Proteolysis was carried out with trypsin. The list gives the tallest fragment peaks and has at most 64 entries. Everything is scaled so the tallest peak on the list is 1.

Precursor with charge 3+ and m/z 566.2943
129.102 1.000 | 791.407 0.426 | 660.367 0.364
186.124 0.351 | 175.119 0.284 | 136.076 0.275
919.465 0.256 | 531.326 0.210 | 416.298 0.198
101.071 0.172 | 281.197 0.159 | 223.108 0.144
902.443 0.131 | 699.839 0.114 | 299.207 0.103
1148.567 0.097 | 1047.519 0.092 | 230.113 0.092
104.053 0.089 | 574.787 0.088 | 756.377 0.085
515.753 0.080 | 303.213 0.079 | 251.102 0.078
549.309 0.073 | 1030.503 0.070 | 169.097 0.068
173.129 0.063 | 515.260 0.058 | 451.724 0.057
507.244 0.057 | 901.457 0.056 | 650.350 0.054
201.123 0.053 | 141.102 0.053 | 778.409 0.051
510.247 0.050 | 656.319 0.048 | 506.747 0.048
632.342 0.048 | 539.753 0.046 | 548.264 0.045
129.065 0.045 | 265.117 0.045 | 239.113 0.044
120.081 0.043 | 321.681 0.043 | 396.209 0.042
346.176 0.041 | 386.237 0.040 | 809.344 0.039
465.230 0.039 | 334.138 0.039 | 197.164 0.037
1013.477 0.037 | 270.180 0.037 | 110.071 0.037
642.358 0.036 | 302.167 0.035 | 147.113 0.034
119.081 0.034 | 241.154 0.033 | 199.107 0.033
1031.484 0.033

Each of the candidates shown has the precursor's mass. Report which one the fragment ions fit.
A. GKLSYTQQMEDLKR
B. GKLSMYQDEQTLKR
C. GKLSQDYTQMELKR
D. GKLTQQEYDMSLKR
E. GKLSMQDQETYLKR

The answer is A, GKLSYTQQMEDLKR. Matched b and y ion counts: 20 for A, 9 for B, 9 for C, 7 for D and 9 for E.

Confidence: 99%
Annotated peaks:
791.407  y6
660.367  y5
186.124  b2
175.119  y1
136.076  Imm-Y
919.465  y7
531.326  y4
416.298  y3
101.071  Imm-Q
281.197  b3-H2O
223.108  int SY-CO
902.443  y7-NH3
699.839  y11++
299.207  b3
1148.567  y9
1047.519  y8
230.113  int TQ
104.053  Imm-M
574.787  y9++
756.377  y12++
515.753  y8-NH3++
303.213  y2
251.102  int SY
549.309  b5
1030.503  y8-NH3
169.097  b2-NH3
173.129  int LS-CO
515.260  y8-H2O++
451.724  y7-NH3++
901.457  y7-H2O
650.350  b6
201.123  int LS
141.102  b3-H2O++
778.409  b7
510.247  b9-H2O++
656.319  y10++
632.342  b6-H2O
265.117  int YT
321.681  y5-H2O++
396.209  y6++
386.237  b4
465.230  int LSYT
642.358  y5-H2O